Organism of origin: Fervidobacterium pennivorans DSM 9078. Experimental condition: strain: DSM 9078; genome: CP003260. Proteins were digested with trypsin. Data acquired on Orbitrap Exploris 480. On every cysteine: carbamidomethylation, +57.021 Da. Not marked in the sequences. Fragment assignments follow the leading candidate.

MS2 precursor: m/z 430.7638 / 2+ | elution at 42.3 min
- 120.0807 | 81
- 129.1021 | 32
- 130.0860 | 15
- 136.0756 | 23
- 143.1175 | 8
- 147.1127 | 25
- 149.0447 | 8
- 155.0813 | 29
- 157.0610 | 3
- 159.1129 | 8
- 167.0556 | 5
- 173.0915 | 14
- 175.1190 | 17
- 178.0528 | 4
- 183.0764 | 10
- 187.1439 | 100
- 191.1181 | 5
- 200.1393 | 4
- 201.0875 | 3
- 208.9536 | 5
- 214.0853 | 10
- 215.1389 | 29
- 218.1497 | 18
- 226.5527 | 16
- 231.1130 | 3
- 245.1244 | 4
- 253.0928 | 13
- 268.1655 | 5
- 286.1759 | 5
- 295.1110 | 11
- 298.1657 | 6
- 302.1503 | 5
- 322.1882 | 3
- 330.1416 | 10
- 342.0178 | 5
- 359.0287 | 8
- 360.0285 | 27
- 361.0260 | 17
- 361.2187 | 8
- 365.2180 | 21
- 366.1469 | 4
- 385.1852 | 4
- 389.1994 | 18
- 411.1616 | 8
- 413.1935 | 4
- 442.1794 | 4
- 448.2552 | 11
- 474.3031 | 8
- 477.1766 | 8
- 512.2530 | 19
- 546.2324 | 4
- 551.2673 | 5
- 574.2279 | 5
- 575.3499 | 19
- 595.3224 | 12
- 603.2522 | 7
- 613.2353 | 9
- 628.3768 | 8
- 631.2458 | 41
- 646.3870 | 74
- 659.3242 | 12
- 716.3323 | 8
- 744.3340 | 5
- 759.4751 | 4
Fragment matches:
y1+: 175.1190
y3+: 361.2187
y4+: 474.3031
y5+: 575.3499
y6+: 646.3870
y7+: 759.4751
b2+: 215.1389
b3+: 286.1759
y2-NH3+: 245.1244
y6-H2O+: 628.3768
b3-H2O+: 268.1655
a2+: 187.1439
Top candidate: TLATLVSR 0.99
Modified residues: none
Formula: C37H69N11O12
Monoisotopic mass: 859.5127 Da
Mass error: +0.4 ppm
Intensity explained: 30%
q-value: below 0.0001
Species: Fervidobacterium pennivorans
Precursor neutral mass: 859.513 Da
Peptide ends: one end was not made by the enzyme